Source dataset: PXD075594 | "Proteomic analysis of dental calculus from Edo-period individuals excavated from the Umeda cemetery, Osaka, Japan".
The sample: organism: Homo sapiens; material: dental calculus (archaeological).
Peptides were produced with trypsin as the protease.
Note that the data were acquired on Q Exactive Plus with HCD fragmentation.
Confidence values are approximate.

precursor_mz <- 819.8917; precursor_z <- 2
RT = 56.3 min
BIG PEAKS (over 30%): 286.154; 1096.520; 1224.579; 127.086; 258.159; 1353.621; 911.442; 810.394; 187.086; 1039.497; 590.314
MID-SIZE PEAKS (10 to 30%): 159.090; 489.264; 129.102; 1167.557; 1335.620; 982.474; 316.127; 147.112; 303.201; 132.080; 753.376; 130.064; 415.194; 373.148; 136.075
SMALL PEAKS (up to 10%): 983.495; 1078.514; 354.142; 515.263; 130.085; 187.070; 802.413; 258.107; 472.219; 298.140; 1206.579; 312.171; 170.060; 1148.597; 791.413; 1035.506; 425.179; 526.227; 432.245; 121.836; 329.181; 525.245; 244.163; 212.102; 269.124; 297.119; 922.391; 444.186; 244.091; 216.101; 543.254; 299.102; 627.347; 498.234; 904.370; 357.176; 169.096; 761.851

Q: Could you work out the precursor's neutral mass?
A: It is 1637.769 Da, since (m/z − 1.00728) × 2 gives that value.

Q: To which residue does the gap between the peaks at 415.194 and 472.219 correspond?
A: The separation is 57.025, consistent with glycine (G) at residue mass 57.021.

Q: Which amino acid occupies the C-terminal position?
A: Lysine, K.

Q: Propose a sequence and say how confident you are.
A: VWEGAGGATGYTGEGVK
ID confidence: secure

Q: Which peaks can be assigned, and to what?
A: 129.102 is y1-H2O, 130.085 is y1-NH3, 136.075 is imm. Y, 147.112 is y1, 159.090 is imm. W, 187.070 is internal EG, 244.091 is internal GEG, 258.107 is internal EGA, 258.159 is a2, 286.154 is b2, 303.201 is y3, 316.127 is internal WE, 373.148 is internal WEG, 415.194 is b3, 432.245 is y4, 444.186 is internal WEGA, 472.219 is b4, 489.264 is y5, 525.245 is b5-H2O, 543.254 is b5, 590.314 is y6, 753.376 is y7, 810.394 is y8, 911.442 is y9, 982.474 is y10, 1039.497 is y11, 1078.514 is y12-H2O, 1096.520 is y12, 1167.557 is y13, 1206.579 is y14-H2O, 1224.579 is y14, 1335.620 is y15-H2O, 1353.621 is y15

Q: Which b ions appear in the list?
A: b2, b3, b4 and b5.